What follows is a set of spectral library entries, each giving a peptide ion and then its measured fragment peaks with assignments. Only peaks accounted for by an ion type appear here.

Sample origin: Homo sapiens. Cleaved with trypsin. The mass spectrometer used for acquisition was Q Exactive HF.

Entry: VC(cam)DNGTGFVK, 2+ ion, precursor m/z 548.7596
120.08	21	immonium F
129.10	72	y1-H2O
130.09	37	y1-NH3
133.04	46	immonium C(cam)
147.11	54	y1
228.17	7	y2-H2O
232.11	29	a2
246.18	31	y2
260.11	24	b2
393.25	9	y3
450.27	37	y4
490.22	7	y9-H2O++
499.22	6	y9++
551.32	12	y5
608.34	33	y6
722.38	45	y7
819.40	10	y8-H2O
820.39	19	y8-NH3
837.41	100	y8
980.41	8	y9-NH3
997.44	55	y9
Confidence in the match: high, 99%